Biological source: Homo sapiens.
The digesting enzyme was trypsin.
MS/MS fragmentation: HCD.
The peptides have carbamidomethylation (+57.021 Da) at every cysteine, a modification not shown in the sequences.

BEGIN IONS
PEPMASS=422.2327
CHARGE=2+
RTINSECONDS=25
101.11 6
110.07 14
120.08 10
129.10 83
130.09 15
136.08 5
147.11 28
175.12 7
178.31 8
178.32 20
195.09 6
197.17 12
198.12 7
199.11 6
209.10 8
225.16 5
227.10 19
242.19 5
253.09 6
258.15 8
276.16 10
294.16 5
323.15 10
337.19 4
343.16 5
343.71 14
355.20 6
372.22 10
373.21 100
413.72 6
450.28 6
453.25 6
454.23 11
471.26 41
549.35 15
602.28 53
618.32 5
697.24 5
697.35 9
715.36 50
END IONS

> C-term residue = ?
K, lysine.

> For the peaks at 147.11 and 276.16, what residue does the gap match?
The gap amounts to 129.05; the matching residue is glutamate (E) at residue mass 129.04.

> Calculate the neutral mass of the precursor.
842.451 Da, obtained as 2 × (m/z − 1.00728).

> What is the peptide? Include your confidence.
1. KLGGDPEK 99%

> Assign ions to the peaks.
a1 = 101.11 | y1-H2O = 129.10 | y1-NH3 = 130.09 | y1 = 147.11 | int PE-CO = 199.11 | b2-NH3 = 225.16 | int PE = 227.10 | b2 = 242.19 | y2-H2O = 258.15 | y2 = 276.16 | int LGGD = 343.16 | y3-H2O = 355.20 | y3 = 373.21 | precursor-NH3++ = 413.72 | b5-H2O = 453.25 | b5-NH3 = 454.23 | b5 = 471.26 | y6 = 602.28 | b7 = 697.35 | y7 = 715.36